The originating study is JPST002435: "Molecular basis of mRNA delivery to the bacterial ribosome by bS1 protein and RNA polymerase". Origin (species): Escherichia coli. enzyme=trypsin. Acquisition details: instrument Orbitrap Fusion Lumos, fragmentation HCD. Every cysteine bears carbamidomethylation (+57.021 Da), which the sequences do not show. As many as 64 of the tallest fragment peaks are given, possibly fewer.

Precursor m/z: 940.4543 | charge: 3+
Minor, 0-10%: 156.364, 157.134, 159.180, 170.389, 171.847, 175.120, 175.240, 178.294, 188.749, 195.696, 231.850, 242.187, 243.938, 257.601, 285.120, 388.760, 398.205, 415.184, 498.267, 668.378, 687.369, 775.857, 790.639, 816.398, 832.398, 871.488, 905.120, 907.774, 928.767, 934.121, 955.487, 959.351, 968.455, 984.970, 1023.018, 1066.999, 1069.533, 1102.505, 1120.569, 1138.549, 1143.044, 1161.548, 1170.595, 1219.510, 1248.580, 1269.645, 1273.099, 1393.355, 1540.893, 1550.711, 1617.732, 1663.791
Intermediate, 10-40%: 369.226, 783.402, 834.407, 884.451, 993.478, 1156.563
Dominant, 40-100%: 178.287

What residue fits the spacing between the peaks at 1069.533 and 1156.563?
Between the peaks lies a gap of 87.030, matching serine (S), for which the residue mass is 87.032.

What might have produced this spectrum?
NSTLSALM(+15.99)PSETSSQISNATN(+0.98)GIEPPR [0.99]

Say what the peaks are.
ion	m/z
y1	175.120
y3	369.226
y4	498.267
y6	668.378
y7	783.402
y8	884.451
y9	955.487
y10	1069.533
y11	1156.563
y12	1269.645
y19++	993.478
y20++	1066.999
b7	687.369
b8	834.407
b12	1248.580
b15	1550.711
b16	1663.791
y11-H2O	1138.549
y19-NH3++	984.970
b3-H2O	285.120
b4-H2O	398.205
b8-H2O	816.398
int PSET	415.184

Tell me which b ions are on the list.
b7, b8, b12, b15 and b16.

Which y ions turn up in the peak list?
y1, y3, y4, y6, y7, y8, y9, y10, y11, y12, y19 and y20.

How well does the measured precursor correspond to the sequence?
The theoretical m/z is 940.4503, which gives an error of +4.2 ppm.

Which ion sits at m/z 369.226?
The peak at m/z 369.226 is the ion y3, which here means the last 3 residues (PPR), charge 1+.